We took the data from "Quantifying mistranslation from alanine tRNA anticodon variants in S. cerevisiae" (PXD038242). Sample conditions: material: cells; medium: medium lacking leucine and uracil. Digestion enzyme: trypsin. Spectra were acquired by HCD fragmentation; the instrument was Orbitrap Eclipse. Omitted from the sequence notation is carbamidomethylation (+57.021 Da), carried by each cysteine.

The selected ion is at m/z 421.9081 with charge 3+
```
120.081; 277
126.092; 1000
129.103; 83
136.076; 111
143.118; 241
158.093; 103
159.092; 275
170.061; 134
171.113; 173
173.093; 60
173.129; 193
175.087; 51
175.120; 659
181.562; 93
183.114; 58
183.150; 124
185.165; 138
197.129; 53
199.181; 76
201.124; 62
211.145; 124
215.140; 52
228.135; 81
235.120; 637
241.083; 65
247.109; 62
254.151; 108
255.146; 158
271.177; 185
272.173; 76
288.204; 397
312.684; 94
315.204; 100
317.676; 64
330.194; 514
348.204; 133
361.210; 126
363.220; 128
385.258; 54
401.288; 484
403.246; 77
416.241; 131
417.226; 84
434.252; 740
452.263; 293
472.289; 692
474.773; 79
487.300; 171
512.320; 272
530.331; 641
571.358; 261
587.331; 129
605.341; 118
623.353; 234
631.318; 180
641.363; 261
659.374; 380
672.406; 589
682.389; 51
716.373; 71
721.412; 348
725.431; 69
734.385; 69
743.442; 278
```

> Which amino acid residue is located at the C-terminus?
That is arginine (R).

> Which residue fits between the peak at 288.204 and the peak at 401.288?
Observed 113.084, residue mass 113.084, matched to leucine or isoleucine (L/I).

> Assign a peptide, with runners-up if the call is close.
HPLSK(+42.01)EEIIR
Posterior probability: 99%
Alternative assignments: none close

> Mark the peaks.
y1 +R (175.120), y2 +I (288.204), y3 +I (401.288), y4 +E (530.331), y5 +E (659.374), y5^2+ (330.194), b2 +HP (235.120), b3 +L (348.204), b5 +SK(+42.01) (605.341), b6 +E (734.385), y1-NH3 (158.093), y2-NH3 (271.177), y4-H2O (512.320), y5-H2O (641.363), b4-H2O (417.226), b5-H2O (587.331), b6-H2O (716.373), imm(K(ac)-NH3) (126.092), imm(K(ac)) (143.118)

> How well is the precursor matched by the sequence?
The deviation from the calculated m/z of 421.9067 is +3.3 ppm.

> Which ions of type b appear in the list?
b2, b3, b5 and b6.